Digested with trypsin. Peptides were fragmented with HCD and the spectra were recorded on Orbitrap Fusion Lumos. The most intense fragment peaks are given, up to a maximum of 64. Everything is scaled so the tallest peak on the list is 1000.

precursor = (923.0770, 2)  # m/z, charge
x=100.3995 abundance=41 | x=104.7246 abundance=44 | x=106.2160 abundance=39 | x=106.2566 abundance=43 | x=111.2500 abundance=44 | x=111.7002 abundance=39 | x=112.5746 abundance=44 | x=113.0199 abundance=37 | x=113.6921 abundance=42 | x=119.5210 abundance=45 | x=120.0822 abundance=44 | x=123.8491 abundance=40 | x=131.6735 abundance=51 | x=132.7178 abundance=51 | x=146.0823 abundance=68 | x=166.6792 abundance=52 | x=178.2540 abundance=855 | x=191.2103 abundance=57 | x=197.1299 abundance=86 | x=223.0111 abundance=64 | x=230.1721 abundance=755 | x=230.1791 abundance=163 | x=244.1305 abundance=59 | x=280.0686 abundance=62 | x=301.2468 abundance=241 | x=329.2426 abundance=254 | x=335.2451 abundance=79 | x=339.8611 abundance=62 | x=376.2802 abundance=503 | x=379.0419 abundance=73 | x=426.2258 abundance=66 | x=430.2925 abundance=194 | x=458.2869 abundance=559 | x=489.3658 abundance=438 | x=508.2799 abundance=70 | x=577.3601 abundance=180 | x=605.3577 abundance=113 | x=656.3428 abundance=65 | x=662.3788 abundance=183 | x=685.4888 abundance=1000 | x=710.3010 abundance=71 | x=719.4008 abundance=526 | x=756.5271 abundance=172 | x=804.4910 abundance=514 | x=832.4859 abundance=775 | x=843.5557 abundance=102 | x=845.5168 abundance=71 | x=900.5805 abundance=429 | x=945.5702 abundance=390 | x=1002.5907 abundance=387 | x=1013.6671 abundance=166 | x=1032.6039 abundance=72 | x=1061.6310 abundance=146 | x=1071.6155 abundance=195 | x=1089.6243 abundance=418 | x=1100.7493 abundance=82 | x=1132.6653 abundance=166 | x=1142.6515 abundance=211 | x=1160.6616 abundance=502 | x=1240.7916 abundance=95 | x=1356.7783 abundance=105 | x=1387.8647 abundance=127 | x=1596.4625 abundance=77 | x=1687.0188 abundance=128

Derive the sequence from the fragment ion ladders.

The neutral mass of the precursor (m/z 923.0770, 2+) is 1844.139 Da.

y series, read from the C-terminus, beginning at water plus a proton (19.018):
y1 376.2802: +357.2624 = K(+229.16)
y2 489.3658: +113.0856 = L/I
y4 685.4888: +196.1230 = a gap consistent with P + V
y5 756.5271: +71.0383 = A
y6 843.5557: +87.0286 = S
y7 900.5805: +57.0248 = G
y8 1013.6671: +113.0866 = L/I
y? 1240.7916: +227.1245 = a gap consistent with A + R, or L/I + N, or Q + V
y? 1387.8647: +147.0731 = F
Gap from the last y ion to MH+: 457.28 = a gap consistent with D + L/I, or E + V, after taking off the terminal +229.16

b-ion ladder, read starting at the N-terminus, from a single proton (1.007):
b1 329.2426: +328.2353 = V with the terminal +229.16
b2 458.2869: +129.0443 = E
b3 605.3577: +147.0708 = F
b4 662.3788: +57.0211 = G
b5 719.4008: +57.0220 = G
b6 832.4859: +113.0851 = L/I
b7 945.5702: +113.0843 = L/I
b8 1002.5907: +57.0205 = G
b9 1089.6243: +87.0336 = S
b10 1160.6616: +71.0373 = A
b12 1356.7783: +196.1167 = a gap consistent with P + V
Between the last b ion and the whole peptide (MH+ - H2O): 470.36 = a gap consistent with K(+229.16) + L/I

Result: [TMT6plex]-VEFGGLLGSA[gap 196.1167]LK[TMT6plex], incomplete where a mass is shown. Each L may be isoleucine.

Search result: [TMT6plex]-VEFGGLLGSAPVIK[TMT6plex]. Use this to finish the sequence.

The gap of 196.1167 is PV, calculated 196.121.
The whole peptide comes to 1844.118 Da, against 1844.139 measured.

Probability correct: 0.99
Fragment matches: 120.0822 imm(F), 197.1299 internal PV, 230.1721 tag ion, 301.2468 a1, 329.2426 b1, 376.2802 y1, 430.2925 a2, 458.2869 b2, 489.3658 y2, 577.3601 a3, 605.3577 b3, 662.3788 b4, 685.4888 y4, 719.4008 b5, 756.5271 y5, 804.4910 a6, 832.4859 b6, 843.5557 y6, 900.5805 y7, 945.5702 b7, 1002.5907 b8, 1013.6671 y8, 1061.6310 a9, 1071.6155 b9-H2O, 1089.6243 b9, 1132.6653 a10, 1142.6515 b10-H2O, 1160.6616 b10, 1240.7916 y11, 1356.7783 b12, 1387.8647 y12